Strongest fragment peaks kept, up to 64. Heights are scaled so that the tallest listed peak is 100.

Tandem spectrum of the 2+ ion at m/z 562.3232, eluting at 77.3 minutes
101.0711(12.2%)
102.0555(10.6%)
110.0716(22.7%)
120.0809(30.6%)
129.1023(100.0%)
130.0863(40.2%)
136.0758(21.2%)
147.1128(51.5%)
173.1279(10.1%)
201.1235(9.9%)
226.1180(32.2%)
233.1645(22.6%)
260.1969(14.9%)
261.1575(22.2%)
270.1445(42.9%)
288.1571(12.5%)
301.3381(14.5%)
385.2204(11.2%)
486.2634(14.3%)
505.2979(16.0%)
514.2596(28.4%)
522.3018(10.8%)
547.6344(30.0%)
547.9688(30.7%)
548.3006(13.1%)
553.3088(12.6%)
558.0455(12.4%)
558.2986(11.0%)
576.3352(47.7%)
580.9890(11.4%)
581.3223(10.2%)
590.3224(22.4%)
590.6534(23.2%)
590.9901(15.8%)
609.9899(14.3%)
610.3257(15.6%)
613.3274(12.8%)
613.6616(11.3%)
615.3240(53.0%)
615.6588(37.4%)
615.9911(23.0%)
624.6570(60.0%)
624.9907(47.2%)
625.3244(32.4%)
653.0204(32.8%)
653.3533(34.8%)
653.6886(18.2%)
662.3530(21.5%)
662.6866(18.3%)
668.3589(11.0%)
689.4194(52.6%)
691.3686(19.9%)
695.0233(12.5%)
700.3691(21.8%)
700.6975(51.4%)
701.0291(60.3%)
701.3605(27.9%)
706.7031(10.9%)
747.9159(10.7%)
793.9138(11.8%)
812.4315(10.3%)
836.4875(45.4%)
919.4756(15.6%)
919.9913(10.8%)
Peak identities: y(1) +K = 147.1128 | y(2) +L = 260.1969 | y(5) +SSA = 505.2979 | y(6) +A = 576.3352 | y(7) +L = 689.4194 | y(8) +F = 836.4875 | b(3) +SSL = 288.1571 | y(1)-H2O = 129.1023 | y(1)-NH3 = 130.0863 | b(3)-H2O = 270.1445 | Imm-F = 120.0809
Proposed peptide: SSLFLASSALK [almost certain, 99%]
Calculated monoisotopic mass: 1122.6285 Da
Error: +3.0 ppm
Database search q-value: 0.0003
Neutral mass: 1122.632 Da

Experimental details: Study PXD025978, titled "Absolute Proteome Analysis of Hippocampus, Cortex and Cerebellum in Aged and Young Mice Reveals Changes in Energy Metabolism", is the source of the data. The sample originates from Mus musculus. Recorded for this sample: strain: C57BL/10J; extract: SDS lysate, MED FASP LysC and trypsin digest. The proteins were cleaved with trypsin. Which instrument and fragmentation? Q Exactive HF and HCD.